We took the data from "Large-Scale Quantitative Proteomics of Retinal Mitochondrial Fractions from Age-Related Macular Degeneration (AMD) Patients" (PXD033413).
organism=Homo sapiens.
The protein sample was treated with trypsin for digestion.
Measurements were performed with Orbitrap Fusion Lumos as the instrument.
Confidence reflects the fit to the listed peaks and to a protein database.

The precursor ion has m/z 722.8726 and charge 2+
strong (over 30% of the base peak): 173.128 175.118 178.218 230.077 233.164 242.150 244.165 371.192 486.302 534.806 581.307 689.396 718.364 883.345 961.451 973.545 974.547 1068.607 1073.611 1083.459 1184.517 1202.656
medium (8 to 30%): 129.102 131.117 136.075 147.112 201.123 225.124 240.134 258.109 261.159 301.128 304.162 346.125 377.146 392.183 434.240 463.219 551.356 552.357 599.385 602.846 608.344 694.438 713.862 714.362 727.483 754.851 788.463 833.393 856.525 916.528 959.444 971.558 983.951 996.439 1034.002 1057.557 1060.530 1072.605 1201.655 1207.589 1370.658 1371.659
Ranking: {"NDFPDEKIPTLR": 0.99}
Monoisotopic mass: 1443.7358 Da | Precursor error: -3.6 ppm | Intensity explained: 25% | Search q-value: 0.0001 | Organism: Homo sapiens | Precursor neutral mass: 1443.731 Da | Stretches of unproven order: N1-D2, P9-L11
Matched peaks: y1 = 175.118, b2 = 230.077, b3 = 377.146, y4 = 486.302, y9^2 = 534.806, y5 = 599.385, y10^2 = 608.344, prec-H2O^2 = 713.862, prec-NH3^2 = 714.362, y6 = 727.483, y7 = 856.525, b8 = 959.444, y8 = 971.558, y9 = 1068.607
Probably mixed in: LQEVGQVSVSLQR [z=2] - b2 = 242.150, b3 = 371.192, y6 = 689.396, y7 = 788.463, y9 = 973.545, y10 = 1072.605, y11 = 1201.655